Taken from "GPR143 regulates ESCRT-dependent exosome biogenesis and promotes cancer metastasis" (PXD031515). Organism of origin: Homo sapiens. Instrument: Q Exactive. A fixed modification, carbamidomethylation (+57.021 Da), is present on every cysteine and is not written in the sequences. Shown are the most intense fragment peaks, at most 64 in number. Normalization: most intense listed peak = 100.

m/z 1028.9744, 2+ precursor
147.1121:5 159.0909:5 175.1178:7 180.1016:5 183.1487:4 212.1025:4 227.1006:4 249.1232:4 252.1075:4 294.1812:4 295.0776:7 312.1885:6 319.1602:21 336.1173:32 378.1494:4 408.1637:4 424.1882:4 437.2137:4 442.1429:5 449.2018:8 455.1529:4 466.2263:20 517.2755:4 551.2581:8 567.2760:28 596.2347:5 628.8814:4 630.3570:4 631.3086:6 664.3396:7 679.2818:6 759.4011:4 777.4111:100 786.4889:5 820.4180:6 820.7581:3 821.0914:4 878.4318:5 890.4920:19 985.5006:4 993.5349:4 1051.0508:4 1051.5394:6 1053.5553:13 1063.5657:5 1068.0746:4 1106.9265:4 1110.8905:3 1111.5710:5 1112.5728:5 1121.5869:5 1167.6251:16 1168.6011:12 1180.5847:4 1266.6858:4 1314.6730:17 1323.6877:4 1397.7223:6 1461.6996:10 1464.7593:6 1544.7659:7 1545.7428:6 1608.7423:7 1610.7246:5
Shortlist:
#1 DGYIM(+15.99)M(+15.99)FNYLPITFGDK (confidence 99%)
Modified residues: oxidation on M5 and oxidation on M6
Molecular formula: C95H137N19O28S2
Mass error: +1.0 ppm
From protein: Stalled ribosome sensor GCN1 (GCN1, Q92616)
Taxon: Homo sapiens
Measured neutral mass: 2055.934 Da
Annotated peaks: 147.1121 y1; 249.1232 internal TF; 294.1812 internal PIT-H2O; 295.0776 internal M(+15.99)M(+15.99); 312.1885 internal PIT; 319.1602 y3; 336.1173 b3; 408.1637 internal IM(+15.99)M(+15.99); 424.1882 internal YIM(+15.99); 442.1429 internal M(+15.99)M(+15.99)F; 449.2018 b4; 466.2263 y4; 567.2760 y5; 596.2347 b5; 631.3086 internal PITFGD; 679.2818 b6-CH4SO; 759.4011 y7-H2O; 777.4111 y7; 890.4920 y8; 1053.5553 y9; 1314.6730 y11; 1397.7223 y12-CH4SO; 1461.6996 y12; 1608.7423 y13